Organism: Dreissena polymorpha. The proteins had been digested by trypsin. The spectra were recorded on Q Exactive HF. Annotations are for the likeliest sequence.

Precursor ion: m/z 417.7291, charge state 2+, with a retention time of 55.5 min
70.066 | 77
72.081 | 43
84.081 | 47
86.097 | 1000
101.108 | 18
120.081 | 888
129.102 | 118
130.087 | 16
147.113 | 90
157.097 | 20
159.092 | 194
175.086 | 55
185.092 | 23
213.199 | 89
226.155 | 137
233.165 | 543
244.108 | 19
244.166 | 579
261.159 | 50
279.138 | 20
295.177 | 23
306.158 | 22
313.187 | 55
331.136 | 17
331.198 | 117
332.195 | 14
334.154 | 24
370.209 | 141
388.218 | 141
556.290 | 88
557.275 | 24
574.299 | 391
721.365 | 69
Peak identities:
147.113	y1
244.166	y2
331.198	y3
388.218	y4
574.299	y5
721.365	y6
261.159	b2
129.102	y1-H2O
130.087	y1-NH3
226.155	y2-H2O
313.187	y3-H2O
370.209	y4-H2O
556.290	y5-H2O
557.275	y5-NH3
279.138	y5-NH3++
233.165	a2
157.097	internal SP-CO
185.092	internal SP
244.108	internal WG
306.158	internal FW-CO
334.154	internal FW
70.066	P immonium
84.081	K-NH3 immonium
86.097	L/I immonium
101.108	K immonium
120.081	F immonium
159.092	W immonium
First choice: LFWGSPK, probability 99%
Chemical formula: C42H59N9O9
Mass error: +0.1 ppm
Share of listed intensity explained: 95%
Backbone bonds with an ion: 6 of 6
Protein: Uncharacterized protein (DPMN_026955, A0A9D4LS11)
Position in protein: 21-27
Neutral mass: 833.444 Da